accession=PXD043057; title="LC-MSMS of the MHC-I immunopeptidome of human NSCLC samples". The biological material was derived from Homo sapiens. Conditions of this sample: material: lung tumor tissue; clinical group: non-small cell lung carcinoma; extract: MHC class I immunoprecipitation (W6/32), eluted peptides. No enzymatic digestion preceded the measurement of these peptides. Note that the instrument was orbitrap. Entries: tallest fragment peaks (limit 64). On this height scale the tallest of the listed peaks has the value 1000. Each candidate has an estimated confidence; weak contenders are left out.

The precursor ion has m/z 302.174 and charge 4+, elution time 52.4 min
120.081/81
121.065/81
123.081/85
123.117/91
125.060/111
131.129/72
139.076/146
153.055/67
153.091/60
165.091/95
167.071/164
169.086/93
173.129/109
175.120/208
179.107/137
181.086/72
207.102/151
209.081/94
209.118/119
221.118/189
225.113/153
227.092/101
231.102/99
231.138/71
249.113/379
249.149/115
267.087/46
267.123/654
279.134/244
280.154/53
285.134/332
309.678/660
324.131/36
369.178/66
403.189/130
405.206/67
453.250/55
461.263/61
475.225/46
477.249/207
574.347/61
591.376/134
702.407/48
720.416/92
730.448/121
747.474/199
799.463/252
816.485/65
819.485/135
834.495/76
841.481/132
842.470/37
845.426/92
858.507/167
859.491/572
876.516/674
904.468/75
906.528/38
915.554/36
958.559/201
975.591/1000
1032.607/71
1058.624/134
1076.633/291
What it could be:
- ETVERIFRR: 0.99
Chemical formula: C52H88N18O15
Precursor neutral mass: 1204.667 Da
Order not shown by the fragments: I6-R8
Peak annotations:
mz,ion
175.120,y1
591.376,y4
747.474,y5
876.516,y6
975.591,y7
1076.633,y8
231.102,b2
461.263,y3-NH3
231.138,y3-NH3^2+
574.347,y4-NH3
730.448,y5-NH3
858.507,y6-H2O
859.491,y6-NH3
958.559,y7-NH3
1058.624,y8-H2O
120.081,imm F